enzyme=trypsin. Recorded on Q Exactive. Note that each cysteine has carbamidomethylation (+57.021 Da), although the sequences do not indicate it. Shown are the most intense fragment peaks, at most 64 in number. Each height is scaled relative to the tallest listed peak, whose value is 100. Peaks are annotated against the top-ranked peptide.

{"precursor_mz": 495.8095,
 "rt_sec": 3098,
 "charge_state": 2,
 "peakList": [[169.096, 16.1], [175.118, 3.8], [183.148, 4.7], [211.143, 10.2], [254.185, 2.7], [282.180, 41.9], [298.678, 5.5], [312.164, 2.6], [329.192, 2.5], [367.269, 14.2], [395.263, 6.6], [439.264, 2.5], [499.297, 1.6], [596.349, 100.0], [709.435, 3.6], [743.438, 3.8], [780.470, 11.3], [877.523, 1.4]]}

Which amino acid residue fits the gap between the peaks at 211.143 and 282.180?
Spacing 71.037 -> alanine (A), residue mass 71.037.

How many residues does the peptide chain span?
10 residues.

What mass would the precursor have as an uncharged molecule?
989.604 Da [(m/z − 1.00728) × 2].

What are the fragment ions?
169.096 int. PA
175.118 y1
183.148 a2
211.143 b2
254.185 a3
282.180 b3
298.678 y6(2+)
312.164 y3-NH3
329.192 y3
367.269 a4
395.263 b4
439.264 y9(2+)
499.297 y5
596.349 y6
709.435 y7
780.470 y8
877.523 y9

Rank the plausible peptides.
LPAIPGIPGR
Match probability: 99%

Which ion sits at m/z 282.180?
The ion observed at m/z 282.180 is b3. It represents the first 3 residues (LPA), charge 1+.

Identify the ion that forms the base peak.
At m/z 596.349 the ion is y6, which denotes the last 6 residues (PGIPGR), charge 1+.